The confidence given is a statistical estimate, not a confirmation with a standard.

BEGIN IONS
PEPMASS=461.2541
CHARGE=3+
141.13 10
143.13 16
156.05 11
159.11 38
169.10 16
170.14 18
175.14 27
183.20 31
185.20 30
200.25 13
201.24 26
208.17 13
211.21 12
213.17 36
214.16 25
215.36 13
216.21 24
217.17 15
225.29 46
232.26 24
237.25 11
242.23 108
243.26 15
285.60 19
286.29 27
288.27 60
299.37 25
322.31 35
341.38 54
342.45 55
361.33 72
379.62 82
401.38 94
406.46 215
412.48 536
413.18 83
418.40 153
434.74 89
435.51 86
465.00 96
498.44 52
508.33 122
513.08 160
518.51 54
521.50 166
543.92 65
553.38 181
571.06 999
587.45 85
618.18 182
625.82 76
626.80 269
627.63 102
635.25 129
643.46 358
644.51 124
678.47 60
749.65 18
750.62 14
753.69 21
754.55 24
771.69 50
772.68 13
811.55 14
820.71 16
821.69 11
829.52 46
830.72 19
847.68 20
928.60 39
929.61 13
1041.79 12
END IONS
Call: IQVLVE[Carbamidomethyl]PDHFK
Assignment confidence: 0.90
PTMs: carbamidomethylation on E6 | Formula: C64H100N16O18 | Intensity explained: 51% | Backbone bonds with an ion: 8 of 10 | Precursor neutral mass: 1380.740 Da
Annotated peaks:
mz,ion
571.06,y9++
643.46,y5+
406.46,y6-H2O++
618.18,b10++
553.38,b5+
521.50,y8++
635.25,y10++
644.51,y5+ M+1
242.23,b2+
465.00,y7++
413.18,y3-H2O+
361.33,b6-H2O++
341.38,b3+
829.52,y6+
225.29,b2-NH3+
928.60,y7+
322.31,y5++
216.21,y3++
929.61,y7+ M+1

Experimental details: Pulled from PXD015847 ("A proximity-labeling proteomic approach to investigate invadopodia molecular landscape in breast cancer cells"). Taxon: Homo sapiens. Experimental condition: strain: MDA-MB-231; material: cells; extract: avidin pulldown of biotinylated proteins. Protease used: trypsin. The instrument used was LTQ Orbitrap Velos. Fragment m/z values are accurate only to about 0.5.